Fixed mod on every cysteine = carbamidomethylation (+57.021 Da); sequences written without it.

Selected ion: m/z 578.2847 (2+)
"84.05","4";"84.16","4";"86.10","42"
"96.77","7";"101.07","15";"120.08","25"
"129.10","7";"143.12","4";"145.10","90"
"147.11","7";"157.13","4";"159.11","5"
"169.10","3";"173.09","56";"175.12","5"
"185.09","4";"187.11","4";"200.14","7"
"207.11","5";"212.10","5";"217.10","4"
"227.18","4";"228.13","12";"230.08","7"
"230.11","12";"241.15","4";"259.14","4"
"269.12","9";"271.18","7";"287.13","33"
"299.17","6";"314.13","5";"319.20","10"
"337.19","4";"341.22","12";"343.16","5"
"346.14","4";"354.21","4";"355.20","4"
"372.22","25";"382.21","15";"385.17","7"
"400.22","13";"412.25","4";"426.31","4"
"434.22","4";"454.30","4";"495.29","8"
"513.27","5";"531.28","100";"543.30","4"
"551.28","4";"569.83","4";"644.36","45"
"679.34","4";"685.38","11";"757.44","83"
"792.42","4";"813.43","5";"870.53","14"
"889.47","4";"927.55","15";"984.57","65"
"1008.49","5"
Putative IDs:
#1 FSEIQAEGFK | 0.70
Matched peaks:
  84.05 imm E-H2O
  86.10 imm L/I
  101.07 imm Q
  120.08 imm F
  129.10 y1-H2O
  147.11 y1
  207.11 a2
  217.10 b2-H2O
  346.14 b3-H2O
  551.28 y5
  679.34 y6
  792.42 y7
  1008.49 y9

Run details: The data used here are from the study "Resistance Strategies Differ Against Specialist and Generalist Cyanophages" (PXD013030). Experimental condition: organism: Synechococcus; treatment: cyanophage infection. Digested with trypsin. The fragmentation method was HCD, and the measurements were made on Q Exactive.